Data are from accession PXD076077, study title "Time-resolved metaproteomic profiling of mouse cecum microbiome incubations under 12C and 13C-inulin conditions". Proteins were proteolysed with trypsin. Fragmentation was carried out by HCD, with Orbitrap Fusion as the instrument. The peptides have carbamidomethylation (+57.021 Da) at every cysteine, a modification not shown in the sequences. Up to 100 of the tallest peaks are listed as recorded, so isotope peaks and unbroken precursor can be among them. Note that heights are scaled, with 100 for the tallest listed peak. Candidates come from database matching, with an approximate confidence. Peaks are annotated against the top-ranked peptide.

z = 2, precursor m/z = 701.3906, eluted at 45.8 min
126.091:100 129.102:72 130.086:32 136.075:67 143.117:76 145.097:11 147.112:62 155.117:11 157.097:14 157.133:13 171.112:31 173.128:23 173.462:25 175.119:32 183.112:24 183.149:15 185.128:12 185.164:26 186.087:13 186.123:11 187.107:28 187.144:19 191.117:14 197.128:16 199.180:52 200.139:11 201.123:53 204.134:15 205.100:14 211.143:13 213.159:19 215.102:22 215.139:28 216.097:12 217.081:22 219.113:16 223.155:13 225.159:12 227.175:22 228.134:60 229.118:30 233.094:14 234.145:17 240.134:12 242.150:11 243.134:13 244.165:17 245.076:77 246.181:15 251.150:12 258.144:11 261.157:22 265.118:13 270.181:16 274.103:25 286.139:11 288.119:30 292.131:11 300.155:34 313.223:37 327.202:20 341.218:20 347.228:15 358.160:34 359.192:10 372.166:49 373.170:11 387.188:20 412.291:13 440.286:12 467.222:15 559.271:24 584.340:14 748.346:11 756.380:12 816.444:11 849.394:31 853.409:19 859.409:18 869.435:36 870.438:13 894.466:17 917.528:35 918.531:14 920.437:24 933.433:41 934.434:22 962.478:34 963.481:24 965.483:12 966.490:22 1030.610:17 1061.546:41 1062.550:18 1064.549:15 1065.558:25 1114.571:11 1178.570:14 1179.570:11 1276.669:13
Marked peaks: 147.11 -> y1 +K, 234.15 -> y2 +S, 347.23 -> y3 +I, 748.35 -> y7, 849.39 -> y8 +T, 962.48 -> y9 +L, 1061.55 -> y10 +V, 171.11 -> b2 +GI, 228.13 -> b3 +G, 341.22 -> b4 +I, 440.29 -> b5 +V, 129.10 -> y1-H2O, 130.09 -> y1-NH3, 559.27 -> y5-H2O, 143.12 -> a2, 200.14 -> a3, 313.22 -> a4, 412.29 -> a5, 270.18 -> int GIV, 963.48 -> y9 isotope, 1062.55 -> y10 isotope
Proposed peptide: GIGIVLTNGDDISK (probable, 90%)
Modifications: none
Precursor error: +11.1 ppm
Measured neutral mass: 1400.767 Da
Residues whose order the peaks leave open: G1-I2, N8-D11